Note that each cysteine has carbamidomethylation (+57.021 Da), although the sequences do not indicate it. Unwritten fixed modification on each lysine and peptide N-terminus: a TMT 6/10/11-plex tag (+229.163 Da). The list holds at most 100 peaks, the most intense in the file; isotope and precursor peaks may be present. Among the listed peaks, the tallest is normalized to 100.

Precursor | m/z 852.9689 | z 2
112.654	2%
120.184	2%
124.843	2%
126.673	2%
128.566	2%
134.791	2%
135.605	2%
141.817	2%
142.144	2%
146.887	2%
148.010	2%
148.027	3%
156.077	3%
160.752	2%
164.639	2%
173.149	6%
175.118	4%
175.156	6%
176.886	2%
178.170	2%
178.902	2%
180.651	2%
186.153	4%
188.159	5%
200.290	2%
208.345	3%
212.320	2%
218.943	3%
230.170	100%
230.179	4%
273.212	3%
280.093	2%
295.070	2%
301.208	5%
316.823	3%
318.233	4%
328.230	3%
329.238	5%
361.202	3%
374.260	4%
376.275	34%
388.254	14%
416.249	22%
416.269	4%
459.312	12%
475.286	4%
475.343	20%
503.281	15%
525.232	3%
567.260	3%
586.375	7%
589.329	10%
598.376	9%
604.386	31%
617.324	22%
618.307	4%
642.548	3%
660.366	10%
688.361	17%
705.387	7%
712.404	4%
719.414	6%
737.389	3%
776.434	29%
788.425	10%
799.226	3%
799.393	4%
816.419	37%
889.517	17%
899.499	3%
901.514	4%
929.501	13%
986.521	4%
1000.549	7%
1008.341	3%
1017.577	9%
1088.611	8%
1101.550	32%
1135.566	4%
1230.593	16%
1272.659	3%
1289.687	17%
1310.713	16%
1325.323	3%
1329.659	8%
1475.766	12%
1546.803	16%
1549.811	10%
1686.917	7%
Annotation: 376.28 -> y1 +K; 475.34 -> y2 +V; 604.39 -> y3 +E; 719.41 -> y4 +D; 776.43 -> y5 +G; 889.52 -> y6 +L; 1017.58 -> y7 +Q; 1088.61 -> y8 +A; 1289.69 -> y10 +SN; 416.25 -> b1 +W; 503.28 -> b2 +S; 617.32 -> b3 +N; 688.36 -> b4 +A; 816.42 -> b5 +Q; 929.50 -> b6 +L; 986.52 -> b7 +G; 1101.55 -> b8 +D; 1230.59 -> b9 +E; 1329.66 -> b10 +V; 586.38 -> y3-H2O; 1000.55 -> y7-NH3; 1272.66 -> y10-NH3; 799.39 -> b5-NH3; 388.25 -> a1; 475.29 -> a2; 589.33 -> a3; 660.37 -> a4; 788.43 -> a5; 901.51 -> a6; 230.17 -> intact tag
Proposed sequence: WSNAQLGDEVK, 0.99
PTMs: only the fixed ones
Error: -0.9 ppm
Precursor neutral mass: 1703.923 Da
Residues the ladder does not order: none

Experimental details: The proteins underwent trypsin digestion. Data acquired on Orbitrap Fusion Lumos.